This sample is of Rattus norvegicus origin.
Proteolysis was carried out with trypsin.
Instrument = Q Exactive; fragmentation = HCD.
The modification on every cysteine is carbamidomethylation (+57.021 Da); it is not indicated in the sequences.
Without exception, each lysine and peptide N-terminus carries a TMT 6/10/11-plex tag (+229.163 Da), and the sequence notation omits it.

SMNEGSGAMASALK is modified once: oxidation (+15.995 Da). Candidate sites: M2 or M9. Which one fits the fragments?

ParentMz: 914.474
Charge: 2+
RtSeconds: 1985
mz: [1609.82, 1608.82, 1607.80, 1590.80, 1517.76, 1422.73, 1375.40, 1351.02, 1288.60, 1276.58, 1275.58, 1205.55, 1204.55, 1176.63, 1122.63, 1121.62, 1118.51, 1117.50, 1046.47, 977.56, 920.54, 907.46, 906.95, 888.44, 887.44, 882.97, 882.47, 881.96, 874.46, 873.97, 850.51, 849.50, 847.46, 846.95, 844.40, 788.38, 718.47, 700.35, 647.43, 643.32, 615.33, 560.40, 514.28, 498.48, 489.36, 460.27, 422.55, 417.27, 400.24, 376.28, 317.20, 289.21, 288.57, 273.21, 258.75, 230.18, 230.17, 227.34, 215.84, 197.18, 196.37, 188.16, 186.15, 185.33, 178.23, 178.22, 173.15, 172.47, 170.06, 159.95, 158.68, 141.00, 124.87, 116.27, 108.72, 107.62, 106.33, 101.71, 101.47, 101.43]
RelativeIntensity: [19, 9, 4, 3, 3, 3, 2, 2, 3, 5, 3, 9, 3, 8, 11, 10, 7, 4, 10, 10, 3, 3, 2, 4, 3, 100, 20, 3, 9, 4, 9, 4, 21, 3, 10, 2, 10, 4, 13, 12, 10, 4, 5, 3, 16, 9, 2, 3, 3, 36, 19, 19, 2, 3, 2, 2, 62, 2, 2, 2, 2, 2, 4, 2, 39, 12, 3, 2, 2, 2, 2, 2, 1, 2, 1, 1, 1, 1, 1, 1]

Supporting ion data: y6 at 849.50, y8 at 977.56 and y10 at 1121.62. Fit: M2, not M9. It sits on M2: SM(+15.99)NEGSGAMASALK.

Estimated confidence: 0.99
Assigned peaks: cleaved tag = 230.17, a1 = 289.21, b1 = 317.20, y1 = 376.28, b2-CH4SO = 400.24, y2 = 489.36, b3-CH4SO = 514.28, y3 = 560.40, b4-CH4SO = 643.32, y4 = 647.43, b5-CH4SO = 700.35, y5 = 718.47, b7-CH4SO = 844.40, y6 = 849.50, precursor-CH4SO^2 = 882.47, y7 = 920.54, y8 = 977.56, b9-CH4SO = 1046.47, y10 = 1121.62, y10 13C = 1122.63, b11-CH4SO = 1204.55, b12-CH4SO = 1275.58, b12-CH4SO 13C = 1276.58